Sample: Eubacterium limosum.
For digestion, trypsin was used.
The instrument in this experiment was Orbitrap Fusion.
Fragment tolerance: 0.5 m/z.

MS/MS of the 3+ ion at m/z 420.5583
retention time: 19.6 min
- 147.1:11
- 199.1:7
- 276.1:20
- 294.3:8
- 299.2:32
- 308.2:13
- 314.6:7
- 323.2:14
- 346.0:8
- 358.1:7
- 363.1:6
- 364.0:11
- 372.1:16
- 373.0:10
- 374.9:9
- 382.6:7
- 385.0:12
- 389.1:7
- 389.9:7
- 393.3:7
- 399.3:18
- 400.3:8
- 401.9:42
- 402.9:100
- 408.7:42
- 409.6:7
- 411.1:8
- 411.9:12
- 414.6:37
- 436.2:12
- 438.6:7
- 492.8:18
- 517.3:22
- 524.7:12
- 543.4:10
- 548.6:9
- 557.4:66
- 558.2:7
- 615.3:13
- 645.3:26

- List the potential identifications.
  RIESEQQLEK (prob. 0.99)

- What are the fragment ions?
  y1 (147.1) | y2 (276.1) | b5-18^2 (299.2) | b5^2 (308.2) | y5^2 (323.2) | b6^2 (372.1) | y3 (389.1) | b3 (399.3) | prec-18^3 (414.6) | b7^2 (436.2) | b8^2 (492.8) | y4 (517.3) | y9-18^2 (543.4) | b9^2 (557.4) | b5 (615.3) | y5 (645.3)

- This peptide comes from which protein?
  Ketol-acid reductoisomerase (NADP(+)) (ilvC, A0A0U3G7G1), residues 307 to 316.

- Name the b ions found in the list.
  b3, b5, b6, b7, b8 and b9.